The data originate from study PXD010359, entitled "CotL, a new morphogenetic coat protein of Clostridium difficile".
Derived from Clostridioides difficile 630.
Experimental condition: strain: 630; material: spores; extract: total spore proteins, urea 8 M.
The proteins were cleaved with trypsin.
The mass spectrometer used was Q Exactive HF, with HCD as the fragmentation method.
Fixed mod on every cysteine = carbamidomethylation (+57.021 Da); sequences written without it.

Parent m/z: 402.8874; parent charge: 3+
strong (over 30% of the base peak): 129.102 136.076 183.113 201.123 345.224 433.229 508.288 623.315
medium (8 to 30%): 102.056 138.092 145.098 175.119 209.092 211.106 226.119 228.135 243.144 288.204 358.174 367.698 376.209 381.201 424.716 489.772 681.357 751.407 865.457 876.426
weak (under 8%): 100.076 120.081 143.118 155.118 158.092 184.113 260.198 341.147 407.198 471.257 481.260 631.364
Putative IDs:
  EVLNKDYGLR: 99%
Calculated monoisotopic mass: 1205.6404 Da | Error: -0.1 ppm | Explained intensity: 64% | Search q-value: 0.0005 | Protein: Phosphate butyryltransferase (Phosphotransbutyrylase) (ptb1, Q189Q9) | Protein positions: 108-117 | Organism: Clostridioides difficile | Measured neutral mass: 1205.640 Da | Order not shown by the fragments: E1-V2
Peak assignments: 102.056 a1 | 136.076 immonium Y | 158.092 y1-NH3 | 175.119 y1 | 201.123 a2 | 211.106 b2-H2O | 228.135 internal-LN | 243.144 internal-NK | 288.204 y2 | 345.224 y3 | 358.174 internal-NKD | 367.698 y6-NH3++ | 376.209 y6++ | 424.716 y7-NH3++ | 433.229 y7++ | 471.257 internal-LNKD | 481.260 y8-NH3++ | 489.772 y8++ | 508.288 y4 | 623.315 y5 | 681.357 b6-H2O | 751.407 y6 | 865.457 y7